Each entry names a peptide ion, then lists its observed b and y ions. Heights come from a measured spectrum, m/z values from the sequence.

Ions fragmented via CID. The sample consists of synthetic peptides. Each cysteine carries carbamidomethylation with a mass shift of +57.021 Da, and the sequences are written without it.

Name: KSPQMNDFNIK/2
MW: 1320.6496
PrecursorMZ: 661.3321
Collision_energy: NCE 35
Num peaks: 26
216.134 4 b2
260.197 3 y2
286.647 1 b5(2+)
313.187 1 b3
374.240 3 y3
401.182 1 b7(2+)
441.213 1 y7(2+)
441.246 1 b4
505.242 2 y8(2+)
521.308 32 y4
531.737 3 b9(2+)
553.769 100 y9(2+)
572.286 1 b5
588.279 9 b10(2+)
597.285 44 y10(2+)
636.335 3 y5
686.329 1 b6
750.378 9 y6
801.356 23 b7
881.419 17 y7
948.424 3 b8
1009.477 5 y8
1062.467 10 b9
1106.530 40 y9
1175.551 15 b10
1193.562 19 y10

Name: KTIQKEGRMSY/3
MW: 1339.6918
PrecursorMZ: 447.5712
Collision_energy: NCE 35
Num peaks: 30
172.121 1 b3(2+)
182.081 13 y1
230.150 2 b2
236.150 1 b4(2+)
269.113 5 y2
278.631 1 y4(2+)
300.197 1 b5(2+)
307.142 1 y5(2+)
343.234 16 b3
364.719 4 b6(2+)
371.663 7 y6(2+)
393.229 9 b7(2+)
400.154 2 y3
435.711 26 y7(2+)
471.280 4 b8(2+)
471.293 4 b4
499.740 7 y8(2+)
536.800 3 b9(2+)
556.255 25 y4
556.282 25 y9(2+)
580.316 12 b10(2+)
599.388 9 b5
606.806 100 y10(2+)
613.276 25 y5
728.430 1 b6
742.319 15 y6
785.452 1 b7
870.414 3 y7
998.472 1 y8
1111.556 1 y9

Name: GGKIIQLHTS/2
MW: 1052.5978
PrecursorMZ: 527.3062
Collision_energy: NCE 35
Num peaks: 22
207.098 10 y2
235.160 1 b5(2+)
243.145 19 b3
293.153 1 y5(2+)
299.190 1 b6(2+)
344.156 25 y3
355.732 2 b7(2+)
356.229 66 b4
406.237 1 y7(2+)
424.261 50 b8(2+)
457.241 21 y4
469.313 49 b5
470.285 24 y8(2+)
474.785 100 b9(2+)
498.795 3 y9(2+)
585.299 37 y5
597.372 21 b6
698.383 74 y6
710.456 35 b7
811.467 42 y7
847.515 32 b8
948.562 1 b9

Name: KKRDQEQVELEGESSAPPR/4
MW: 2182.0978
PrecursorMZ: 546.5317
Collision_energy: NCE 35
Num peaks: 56
175.119 4 y1
176.780 1 b4(3+)
185.116 4 y3(2+)
207.153 1 b3(2+)
219.466 1 b5(3+)
220.634 2 y4(2+)
257.197 1 b2
262.480 1 b6(3+)
264.150 3 y5(2+)
264.666 3 b4(2+)
272.172 2 y2
305.167 1 b7(3+)
307.666 9 y6(2+)
338.189 1 b8(3+)
369.224 100 y3
372.188 1 y7(2+)
381.204 1 b9(3+)
393.217 2 b6(2+)
400.698 2 y8(2+)
413.298 1 b3
418.898 2 b10(3+)
440.262 25 y4
457.246 2 b7(2+)
465.220 1 y9(2+)
480.920 5 b12(3+)
527.294 19 y5
528.325 13 b4
552.944 9 b14(3+)
571.302 6 b9(2+)
581.955 38 b15(3+)
586.283 1 y11(2+)
614.326 10 y6
627.844 9 b10(2+)
642.977 1 y17(3+)
656.384 1 b5
670.336 2 b18(3+)
685.675 2 y18(3+)
692.365 26 b11(2+)
720.876 8 b12(2+)
743.368 1 y7
764.368 2 y14(2+)
785.397 36 b13(2+)
785.426 36 b6
800.390 1 y8
828.397 2 y15(2+)
828.913 8 b14(2+)
872.429 7 b15(2+)
907.948 7 b16(2+)
913.485 1 b7
929.432 1 y9
956.474 1 b17(2+)
1012.553 1 b8
1042.516 1 y10
1141.596 1 b9
1254.680 1 b10
1440.744 1 b12

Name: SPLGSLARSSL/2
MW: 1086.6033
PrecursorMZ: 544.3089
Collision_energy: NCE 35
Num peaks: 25
185.092 8 b2
219.134 5 y2
267.156 1 y5(2+)
298.176 20 b3
306.166 5 y3
355.198 15 b4
367.214 1 y7(2+)
391.730 4 b8(2+)
435.246 7 b9(2+)
442.230 15 b5
452.267 27 y9(2+)
462.267 27 y4
478.762 43 b10(2+)
500.793 40 y10(2+)
533.304 59 y5
555.314 10 b6
626.351 8 b7
646.388 34 y6
733.420 37 y7
782.452 17 b8
790.442 100 y8
869.484 9 b9
903.526 26 y9
956.516 10 b10
1000.579 1 y10

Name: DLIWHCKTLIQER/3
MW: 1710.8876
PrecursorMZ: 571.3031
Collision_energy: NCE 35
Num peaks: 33
175.119 2 y1
216.614 1 y3(2+)
229.118 13 b2
273.156 1 y4(2+)
304.162 2 y2
329.698 1 y5(2+)
333.174 1 b5(2+)
342.202 7 b3
380.222 1 y6(2+)
432.220 12 y3
444.269 3 y7(2+)
477.237 2 b7(2+)
524.284 10 y8(2+)
527.761 8 b8(2+)
528.282 9 b4
545.304 27 y4
584.303 7 b9(2+)
592.814 21 y9(2+)
640.845 4 b10(2+)
658.388 14 y5
665.341 5 b5
685.854 100 y10(2+)
742.396 74 y11(2+)
759.436 12 y6
769.395 3 b12(2+)
825.371 2 b6
887.531 2 y7
953.466 7 b7
1047.562 4 y8
1054.514 1 b8
1167.598 1 b9
1184.620 1 y9
1280.682 1 b10

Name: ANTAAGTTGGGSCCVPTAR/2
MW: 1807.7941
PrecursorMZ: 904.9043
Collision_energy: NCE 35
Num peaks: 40
287.135 1 b3
347.204 1 y3
358.172 2 b4
429.209 2 b5
444.257 100 y4
486.231 2 b6
532.734 1 y10(2+)
543.325 9 y5
561.245 1 y11(2+)
587.278 3 b7
611.769 1 y12(2+)
662.293 1 y13(2+)
688.326 4 b8
690.803 3 y14(2+)
703.356 9 y6
726.322 11 y15(2+)
745.348 3 b9
761.840 8 y16(2+)
802.369 3 b10
812.364 13 y17(2+)
859.390 4 b11
863.386 17 y7
869.386 2 y18(2+)
946.422 4 b12
950.418 10 y8
1007.440 18 y9
1064.461 26 y10
1106.453 2 b13
1121.483 59 y11
1222.530 37 y12
1266.484 5 b14
1323.578 12 y13
1365.552 57 b15
1380.599 44 y14
1451.637 17 y15
1462.605 2 b16
1522.674 2 y16
1563.653 2 b17
1623.721 1 y17
1634.690 9 b18

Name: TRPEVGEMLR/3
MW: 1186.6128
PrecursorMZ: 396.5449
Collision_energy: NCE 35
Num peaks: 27
144.605 1 y2(2+)
175.119 10 y1
210.125 8 y3(2+)
242.629 4 b4(2+)
258.156 11 b2
274.647 8 y4(2+)
288.203 28 y2
292.164 63 b5(2+)
303.157 84 y5(2+)
320.674 77 b6(2+)
352.692 20 y6(2+)
355.209 1 b3
385.196 100 b7(2+)
417.213 1 y7(2+)
419.243 88 y3
450.716 18 b8(2+)
465.739 25 y8(2+)
484.251 47 b4
507.258 9 b9(2+)
543.790 1 y9(2+)
548.286 40 y4
583.320 69 b5
605.308 68 y5
640.341 13 b6
704.376 2 y6
769.384 9 b7
900.424 1 b8

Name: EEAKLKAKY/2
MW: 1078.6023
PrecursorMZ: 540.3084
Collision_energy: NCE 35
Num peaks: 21
182.081 3 y1
259.092 5 b2
286.158 1 b5(2+)
310.176 7 y2
330.130 2 b3
350.205 1 b6(2+)
375.747 2 y6(2+)
381.213 8 y3
411.266 45 y7(2+)
449.771 100 b8(2+)
458.225 3 b4
475.787 10 y8(2+)
509.308 20 y4
571.309 4 b5
622.392 17 y5
699.404 3 b6
750.487 7 y6
770.441 4 b7
821.524 14 y7
898.536 3 b8
950.567 1 y8

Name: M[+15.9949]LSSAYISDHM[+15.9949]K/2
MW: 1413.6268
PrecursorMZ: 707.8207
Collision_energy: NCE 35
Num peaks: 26
261.127 36 b2
294.148 17 y2
348.159 15 b3
431.207 31 y3
435.191 4 b4
455.210 1 y7(2+)
490.729 2 y8(2+)
506.228 24 b5
534.245 4 y9(2+)
546.234 26 y4
561.250 8 b10(2+)
577.761 58 y10(2+)
633.266 100 y5
634.303 37 y11(2+)
669.291 21 b6
746.350 65 y6
782.375 22 b7
869.407 6 b8
909.413 85 y7
980.451 38 y8
984.434 17 b9
1067.483 54 y9
1121.493 20 b10
1154.515 75 y10
1267.599 5 y11
1268.529 9 b11

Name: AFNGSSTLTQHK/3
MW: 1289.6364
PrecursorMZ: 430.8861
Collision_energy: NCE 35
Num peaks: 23
147.113 1 y1
219.113 100 b2
257.143 2 y4(2+)
284.172 4 y2
313.685 3 y5(2+)
333.156 15 b3
364.208 3 y6(2+)
390.177 3 b4
407.725 30 y7(2+)
412.230 5 y3
451.241 12 y8(2+)
477.209 1 b5
479.751 83 y9(2+)
513.278 9 y4
564.241 1 b6
572.773 4 b11(2+)
610.307 77 y11(2+)
626.362 2 y5
665.289 2 b7
727.410 1 y6
778.373 1 b8
814.442 1 y7
901.474 1 y8

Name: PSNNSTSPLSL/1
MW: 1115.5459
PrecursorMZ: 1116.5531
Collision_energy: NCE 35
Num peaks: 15
332.218 2 y3
413.178 42 b4
429.271 44 y4
500.210 42 b5
516.303 33 y5
601.258 29 b6
617.350 32 y6
688.290 57 b7
704.383 10 y7
785.342 13 b8
818.425 19 y8
898.427 81 b9
932.468 59 y9
985.458 100 b10
1019.500 9 y10